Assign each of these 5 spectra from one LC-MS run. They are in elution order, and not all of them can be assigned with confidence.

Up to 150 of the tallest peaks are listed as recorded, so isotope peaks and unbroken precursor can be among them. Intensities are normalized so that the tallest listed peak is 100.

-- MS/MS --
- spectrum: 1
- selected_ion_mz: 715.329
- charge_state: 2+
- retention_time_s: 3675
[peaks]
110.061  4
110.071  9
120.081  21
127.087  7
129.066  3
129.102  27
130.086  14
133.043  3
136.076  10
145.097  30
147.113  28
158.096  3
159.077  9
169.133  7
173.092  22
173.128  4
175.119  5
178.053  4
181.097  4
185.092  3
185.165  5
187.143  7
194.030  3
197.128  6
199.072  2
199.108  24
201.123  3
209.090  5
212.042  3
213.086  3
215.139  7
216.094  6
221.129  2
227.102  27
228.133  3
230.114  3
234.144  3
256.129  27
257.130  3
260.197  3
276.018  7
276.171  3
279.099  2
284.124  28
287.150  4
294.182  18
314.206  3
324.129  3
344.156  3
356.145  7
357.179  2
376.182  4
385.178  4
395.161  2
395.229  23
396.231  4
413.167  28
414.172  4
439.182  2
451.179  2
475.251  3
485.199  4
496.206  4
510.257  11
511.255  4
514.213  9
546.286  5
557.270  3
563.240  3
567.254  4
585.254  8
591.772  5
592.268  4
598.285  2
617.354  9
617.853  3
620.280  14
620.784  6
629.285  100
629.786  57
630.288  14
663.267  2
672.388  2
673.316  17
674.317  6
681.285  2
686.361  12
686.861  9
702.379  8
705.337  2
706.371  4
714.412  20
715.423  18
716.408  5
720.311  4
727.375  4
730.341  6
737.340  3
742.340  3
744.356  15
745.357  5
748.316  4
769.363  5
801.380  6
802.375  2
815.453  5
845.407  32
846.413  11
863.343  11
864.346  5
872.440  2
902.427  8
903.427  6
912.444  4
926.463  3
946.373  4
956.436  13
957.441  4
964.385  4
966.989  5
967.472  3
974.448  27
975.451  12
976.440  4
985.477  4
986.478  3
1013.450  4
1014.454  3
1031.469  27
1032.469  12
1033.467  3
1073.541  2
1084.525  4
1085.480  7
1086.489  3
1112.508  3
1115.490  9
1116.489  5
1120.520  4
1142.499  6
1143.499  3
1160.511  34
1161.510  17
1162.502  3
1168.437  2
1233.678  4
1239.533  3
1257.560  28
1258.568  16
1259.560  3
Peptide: ATPE(cam)ETAYDTFK [45%] / ATPEE(cam)TAYDTFK [30%]
Assignments for the leading candidate:
  629.285 y_10²⁺
  629.786 y_10²⁺ isotope
  1160.511 y_9
  845.407 y_7
  145.097 a_2
  147.113 y_1
  413.167 int(PE(cam)E)
  1257.560 y_10
  284.124 int(PE(cam))
  129.102 y_1-H2O
  256.129 int(PE(cam)-CO)
  974.448 y_8
  199.108 int(TP)
  395.229 y_3
  173.092 b_2
  120.081 imm F
  294.182 y_2
  673.316 y_5
  1161.510 y_9 isotope
  1258.568 y_10 isotope
  744.356 y_6
  130.086 y_1-NH3
  620.280 y_10-H2O²⁺
  630.288 y_10²⁺ 2nd isotope
  956.436 y_8-H2O
  975.451 y_8 isotope
  846.413 y_7 isotope
  510.257 y_4
  136.076 imm Y
  514.213 int(TPE(cam)E)
  585.254 b_5
  1142.499 y_9-H2O
  620.784 y_10-H2O²⁺ isotope
  674.317 y_5 isotope
  745.357 y_6 isotope
  396.231 y_3 isotope
  414.172 int(PE(cam)E) isotope
  181.097 int(TP-H2O)
  957.441 y_8-H2O isotope
  748.316 int(PE(cam)ETAY)
  257.130 int(PE(cam)-CO) isotope
  1143.499 y_9-H2O isotope
  1259.560 y_10 2nd isotope
  276.171 y_2-H2O
  451.179 int(TAYD)
  279.099 int(YD)

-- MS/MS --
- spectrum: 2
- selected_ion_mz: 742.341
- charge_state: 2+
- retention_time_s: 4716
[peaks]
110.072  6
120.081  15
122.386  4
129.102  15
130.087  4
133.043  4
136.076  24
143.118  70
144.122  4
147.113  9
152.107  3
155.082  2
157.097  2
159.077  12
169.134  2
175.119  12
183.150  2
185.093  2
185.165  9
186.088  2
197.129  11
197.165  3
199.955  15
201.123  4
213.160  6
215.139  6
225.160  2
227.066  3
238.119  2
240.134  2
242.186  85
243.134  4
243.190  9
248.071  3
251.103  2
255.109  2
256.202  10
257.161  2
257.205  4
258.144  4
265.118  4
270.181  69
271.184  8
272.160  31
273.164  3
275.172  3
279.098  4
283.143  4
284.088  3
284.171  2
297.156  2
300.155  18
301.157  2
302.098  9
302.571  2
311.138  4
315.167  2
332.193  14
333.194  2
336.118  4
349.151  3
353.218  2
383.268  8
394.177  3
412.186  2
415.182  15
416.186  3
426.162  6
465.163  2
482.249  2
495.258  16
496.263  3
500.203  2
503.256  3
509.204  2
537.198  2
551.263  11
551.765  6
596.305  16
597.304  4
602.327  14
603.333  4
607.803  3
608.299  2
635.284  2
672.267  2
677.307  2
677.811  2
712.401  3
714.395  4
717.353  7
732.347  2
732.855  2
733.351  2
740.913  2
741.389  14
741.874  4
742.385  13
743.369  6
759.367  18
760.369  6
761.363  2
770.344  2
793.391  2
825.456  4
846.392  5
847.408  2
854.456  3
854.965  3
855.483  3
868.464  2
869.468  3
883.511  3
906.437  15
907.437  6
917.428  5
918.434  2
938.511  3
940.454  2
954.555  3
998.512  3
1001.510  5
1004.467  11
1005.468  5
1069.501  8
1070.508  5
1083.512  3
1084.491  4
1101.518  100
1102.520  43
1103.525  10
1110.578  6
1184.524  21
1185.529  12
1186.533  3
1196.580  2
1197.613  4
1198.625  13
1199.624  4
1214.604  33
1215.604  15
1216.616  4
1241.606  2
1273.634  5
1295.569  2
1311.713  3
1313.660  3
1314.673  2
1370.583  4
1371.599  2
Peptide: LE(cam)DYFYTYGQK [50%] / (cam)-LEDYFYTYGQK [40%]
Assignments for the leading candidate:
  272.160 a_2
  136.076 imm Y
  1184.524 y_9
  300.155 b_2
  759.367 y_6
  596.305 y_5
  495.258 y_4
  906.437 y_7
  129.102 y_1-H2O
  120.081 imm F
  415.182 b_3
  332.193 y_3
  1185.529 y_9 isotope
  147.113 y_1
  1069.501 y_8
  760.369 y_6 isotope
  907.437 y_7 isotope
  1070.508 y_8 isotope
  258.144 y_2-NH3
  597.304 y_5 isotope
  130.087 y_1-NH3
  1370.583 y_10
  496.263 y_4 isotope
  273.164 a_2 isotope
  1186.533 y_9 2nd isotope
  394.177 int(FYT-H2O)
  349.151 int(YGQ)
  416.186 b_3 isotope
  275.172 y_2
  412.186 int(FYT)
  315.167 y_3-NH3
  465.163 int(E(cam)DY)
  301.157 b_2 isotope
  333.194 y_3 isotope
  257.161 y_2-H2O

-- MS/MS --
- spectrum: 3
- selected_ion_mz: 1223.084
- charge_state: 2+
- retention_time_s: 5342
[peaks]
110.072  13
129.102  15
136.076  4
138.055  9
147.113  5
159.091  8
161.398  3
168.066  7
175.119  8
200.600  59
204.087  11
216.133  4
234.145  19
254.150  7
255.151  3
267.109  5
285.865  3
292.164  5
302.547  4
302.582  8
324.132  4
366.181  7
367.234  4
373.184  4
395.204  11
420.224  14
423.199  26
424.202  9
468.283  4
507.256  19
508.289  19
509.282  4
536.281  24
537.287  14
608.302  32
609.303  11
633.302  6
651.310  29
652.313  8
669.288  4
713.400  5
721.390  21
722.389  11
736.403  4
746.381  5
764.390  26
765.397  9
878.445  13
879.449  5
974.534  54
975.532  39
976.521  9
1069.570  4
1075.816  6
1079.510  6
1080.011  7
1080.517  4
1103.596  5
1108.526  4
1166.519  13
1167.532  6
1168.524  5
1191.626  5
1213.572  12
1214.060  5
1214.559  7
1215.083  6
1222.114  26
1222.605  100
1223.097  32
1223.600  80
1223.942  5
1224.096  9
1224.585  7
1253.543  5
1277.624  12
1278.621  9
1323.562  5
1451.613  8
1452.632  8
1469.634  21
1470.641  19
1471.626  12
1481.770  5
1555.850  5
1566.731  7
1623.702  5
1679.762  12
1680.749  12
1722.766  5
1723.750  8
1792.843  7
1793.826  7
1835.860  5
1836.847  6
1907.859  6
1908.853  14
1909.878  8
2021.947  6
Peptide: VGEHIDINC(cam)QSSEPGVITSWSK with an M+2 precursor [99%]
Theoretical neutral mass: 2442.1485 Da | Backbone bonds with an ion: 16 of 21 | Residues the ladder does not order: V1-E3, C9-Q10, S12-E13, P14-G15
Assignments:
  974.534 y_9
  975.532 y_9 isotope
  608.302 y_5
  651.310 b_6
  423.199 b_4
  764.390 b_7
  536.281 b_5
  1469.634 b_13
  721.390 y_6
  234.145 y_2
  507.256 y_4
  508.289 a_5
  1470.641 b_13 isotope
  129.102 a_2
  1908.853 y_17 isotope
  420.224 y_3
  537.287 b_5 isotope
  1166.519 b_10
  110.072 imm H
  878.445 b_8
  1213.572 precursor-NH3²⁺
  1277.624 y_12
  1679.762 y_15
  395.204 a_4
  609.303 y_5 isotope
  722.389 y_6 isotope
  765.397 b_7 isotope
  1278.621 y_12 isotope
  424.202 b_4 isotope
  652.313 b_6 isotope
  1451.613 b_13-H2O
  159.091 imm W
  1080.011 y_19²⁺ isotope
  1792.843 y_16
  254.150 int(PGV)
  1079.510 y_19²⁺
  1167.532 b_10 isotope
  633.302 b_6-H2O
  1907.859 y_17
  1722.766 b_16
  1623.702 b_15
  746.381 b_7-H2O
  147.113 y_1
  1835.860 b_17
  267.109 int(EH)
  1253.543 b_11
  1323.562 b_12-NH3
  879.449 b_8 isotope
  1080.517 y_19²⁺ 2nd isotope
  367.234 int(PGVI)
  324.132 int(GEH)
  216.133 y_2-H2O
  468.283 int(PGVIT)

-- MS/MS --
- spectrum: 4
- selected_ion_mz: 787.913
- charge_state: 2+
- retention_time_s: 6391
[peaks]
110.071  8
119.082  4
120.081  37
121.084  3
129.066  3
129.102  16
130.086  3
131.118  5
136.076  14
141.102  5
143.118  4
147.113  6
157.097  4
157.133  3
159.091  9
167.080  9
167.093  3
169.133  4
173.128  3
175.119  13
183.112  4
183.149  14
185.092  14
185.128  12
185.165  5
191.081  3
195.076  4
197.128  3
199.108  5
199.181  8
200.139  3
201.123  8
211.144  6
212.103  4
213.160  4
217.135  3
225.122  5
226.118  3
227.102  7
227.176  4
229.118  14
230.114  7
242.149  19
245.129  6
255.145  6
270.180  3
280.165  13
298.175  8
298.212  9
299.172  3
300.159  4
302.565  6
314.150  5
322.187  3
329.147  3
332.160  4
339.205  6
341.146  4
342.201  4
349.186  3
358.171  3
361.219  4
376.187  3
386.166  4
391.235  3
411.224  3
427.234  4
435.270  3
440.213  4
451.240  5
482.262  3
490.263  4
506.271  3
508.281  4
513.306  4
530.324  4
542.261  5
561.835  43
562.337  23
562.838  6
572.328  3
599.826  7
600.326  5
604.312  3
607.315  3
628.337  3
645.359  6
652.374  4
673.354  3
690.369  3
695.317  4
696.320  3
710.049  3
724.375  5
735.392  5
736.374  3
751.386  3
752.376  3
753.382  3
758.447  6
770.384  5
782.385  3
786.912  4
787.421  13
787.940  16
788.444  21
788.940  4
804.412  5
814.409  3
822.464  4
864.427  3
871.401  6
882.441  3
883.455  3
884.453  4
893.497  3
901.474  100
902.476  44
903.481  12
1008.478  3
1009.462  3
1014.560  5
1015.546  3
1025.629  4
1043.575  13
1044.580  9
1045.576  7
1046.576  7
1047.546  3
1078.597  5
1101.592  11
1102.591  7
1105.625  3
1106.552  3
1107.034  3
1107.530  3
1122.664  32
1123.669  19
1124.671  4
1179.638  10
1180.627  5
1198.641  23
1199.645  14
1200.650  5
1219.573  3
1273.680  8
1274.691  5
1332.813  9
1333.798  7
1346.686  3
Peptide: IDFPSIPNSLEVSR with an M+1 precursor [99%]
Theoretical neutral mass: 1572.8148 Da | Backbone bonds with an ion: 10 of 13 | Residues the ladder does not order: I1-D2, S9-L10, V12-S13
Assignments:
  901.474 y_8
  902.476 y_8 isotope
  120.081 imm F
  1198.641 y_11
  1199.645 y_11 isotope
  229.118 b_2
  280.165 int(PSI-H2O)
  175.119 y_1
  903.481 y_8 2nd isotope
  1101.592 y_10
  201.123 a_2
  298.175 int(PSI)
  1102.591 y_10 isotope
  599.826 y_11²⁺
  645.359 a_6
  1014.560 y_9
  1200.650 y_11 2nd isotope
  314.150 int(FPS-H2O)
  542.261 b_5-H2O
  1180.627 y_11-H2O
  451.240 y_8²⁺
  600.326 y_11²⁺ isotope
  804.412 y_7
  332.160 int(FPS)
  884.453 b_8
  490.263 y_4
  361.219 y_3
  342.201 int(LEV)
  673.354 b_6
  358.171 b_3-H2O
  883.455 y_8-H2O
  376.187 b_3
  121.084 imm F isotope

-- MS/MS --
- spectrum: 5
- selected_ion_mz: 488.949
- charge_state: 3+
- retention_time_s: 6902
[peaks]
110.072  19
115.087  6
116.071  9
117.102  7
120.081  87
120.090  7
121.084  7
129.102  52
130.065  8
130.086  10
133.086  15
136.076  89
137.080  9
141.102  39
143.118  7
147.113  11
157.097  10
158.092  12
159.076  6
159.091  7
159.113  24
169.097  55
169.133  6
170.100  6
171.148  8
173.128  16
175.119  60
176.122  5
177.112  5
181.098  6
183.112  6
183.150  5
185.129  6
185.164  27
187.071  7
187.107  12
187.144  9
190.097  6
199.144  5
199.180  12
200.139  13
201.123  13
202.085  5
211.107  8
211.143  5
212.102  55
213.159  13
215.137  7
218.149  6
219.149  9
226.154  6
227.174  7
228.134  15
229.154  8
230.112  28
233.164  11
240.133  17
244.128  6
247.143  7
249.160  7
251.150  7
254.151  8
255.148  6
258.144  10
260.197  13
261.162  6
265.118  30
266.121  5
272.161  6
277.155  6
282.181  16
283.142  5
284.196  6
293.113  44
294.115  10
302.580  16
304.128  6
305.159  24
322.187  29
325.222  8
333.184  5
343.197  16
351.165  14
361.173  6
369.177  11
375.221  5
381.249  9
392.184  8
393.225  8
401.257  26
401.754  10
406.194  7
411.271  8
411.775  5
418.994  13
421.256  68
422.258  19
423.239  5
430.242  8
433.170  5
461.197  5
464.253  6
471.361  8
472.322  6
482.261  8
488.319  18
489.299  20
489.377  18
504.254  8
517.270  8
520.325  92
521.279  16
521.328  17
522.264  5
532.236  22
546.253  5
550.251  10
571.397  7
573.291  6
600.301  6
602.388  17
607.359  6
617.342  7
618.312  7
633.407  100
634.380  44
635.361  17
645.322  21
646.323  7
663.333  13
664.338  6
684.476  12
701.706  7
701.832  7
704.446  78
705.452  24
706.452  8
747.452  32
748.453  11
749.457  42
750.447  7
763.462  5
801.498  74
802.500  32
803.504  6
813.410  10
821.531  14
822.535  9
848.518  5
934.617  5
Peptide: YEVGTIPALVVFR with an M+1 precursor [99%]
Theoretical neutral mass: 1462.8184 Da | Backbone bonds with an ion: 10 of 12 | Residues the ladder does not order: Y1-E2, G4-T5
Assignments:
  633.407 y_5
  520.325 y_4
  136.076 imm Y
  120.081 imm F
  704.446 y_6
  801.498 y_7
  421.256 y_3
  175.119 y_1
  169.097 int(PA)
  129.102 int(VG-CO)
  293.113 b_2
  141.102 int(PA-CO)
  802.500 y_7 isotope
  265.118 a_2
  322.187 y_2
  185.164 int(LV-CO)
  401.257 y_7²⁺
  305.159 y_2-NH3
  705.452 y_6 isotope
  532.236 b_5-H2O
  645.322 b_6-H2O
  422.258 y_3 isotope
  521.328 y_4 isotope
  240.133 int(VGT-H2O)
  282.181 int(IPA)
  213.159 int(LV)
  663.333 b_6
  158.092 y_1-NH3
  813.410 b_8-H2O
  550.251 b_5
  157.097 int(VG)
  258.144 int(VGT)
  294.115 b_2 isotope
  219.149 int(VF-CO)
  137.080 imm Y isotope
  187.144 int(TI-CO)
  381.249 int(PALV)
  392.184 b_3
  706.452 y_6 2nd isotope
  171.148 int(VV-CO)
  254.151 int(GTI-H2O)
  646.323 b_6-H2O isotope
  215.137 int(TI)
  247.143 int(VF)
  121.084 imm F isotope
  284.196 int(ALV)
  664.338 b_6 isotope
  272.161 int(GTI)
  803.504 y_7 2nd isotope
  185.129 int(AL)
  170.100 int(PA) isotope
  159.076 int(GT)
  199.144 int(VV)
  176.122 y_1 isotope
  183.150 int(IP-CO)
  211.143 int(IP)
  266.121 a_2 isotope

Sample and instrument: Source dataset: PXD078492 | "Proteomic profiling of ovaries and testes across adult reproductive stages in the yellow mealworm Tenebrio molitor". The sample was taken from Tenebrio molitor. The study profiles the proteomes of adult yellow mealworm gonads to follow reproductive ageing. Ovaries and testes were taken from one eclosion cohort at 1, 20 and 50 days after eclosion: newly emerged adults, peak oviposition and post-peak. Recorded for this sample: material: ovary; time: 1 days post-eclosion. enzyme=trypsin. Peptides were fragmented with HCD and the spectra were recorded on Q Exactive HF.